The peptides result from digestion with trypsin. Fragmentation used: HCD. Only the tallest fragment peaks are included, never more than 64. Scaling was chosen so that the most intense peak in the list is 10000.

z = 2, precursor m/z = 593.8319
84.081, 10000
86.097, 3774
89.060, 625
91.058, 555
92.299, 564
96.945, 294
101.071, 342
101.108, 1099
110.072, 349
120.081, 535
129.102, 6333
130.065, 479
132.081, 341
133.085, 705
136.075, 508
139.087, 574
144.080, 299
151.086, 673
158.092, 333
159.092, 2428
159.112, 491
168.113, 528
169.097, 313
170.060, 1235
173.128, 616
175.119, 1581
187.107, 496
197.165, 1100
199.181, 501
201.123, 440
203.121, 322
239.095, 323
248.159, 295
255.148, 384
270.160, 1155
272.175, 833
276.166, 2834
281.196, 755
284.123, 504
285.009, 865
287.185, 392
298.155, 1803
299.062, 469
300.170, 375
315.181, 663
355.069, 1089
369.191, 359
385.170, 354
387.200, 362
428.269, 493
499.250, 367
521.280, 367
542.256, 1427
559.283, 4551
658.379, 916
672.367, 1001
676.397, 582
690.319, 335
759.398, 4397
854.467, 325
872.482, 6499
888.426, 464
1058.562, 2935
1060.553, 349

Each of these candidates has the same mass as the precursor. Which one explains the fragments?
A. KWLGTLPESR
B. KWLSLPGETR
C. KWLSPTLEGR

Option B: KWLSLPGETR. Matched b and y ions per candidate: 6 for A, 9 for B and 7 for C.

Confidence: high
Ion assignments: {"y1": 175.119, "y2": 276.166, "y5": 559.283, "y6": 672.367, "y7": 759.398, "y8": 872.482, "y9": 1058.562, "b2": 315.181, "b3": 428.269, "y1-NH3": 158.092, "y3-H2O": 387.200, "y5-NH3": 542.256, "y8-H2O": 854.467, "b2-NH3": 298.155, "a1": 101.108, "a2": 287.185, "LS-CO internal": 173.128, "LS internal": 201.123, "WL-CO internal": 272.175, "PGE internal": 284.123, "WL internal": 300.170, "PGET internal": 385.170, "imm. K-NH3": 84.081, "imm. L/I": 86.097, "imm. W": 159.092}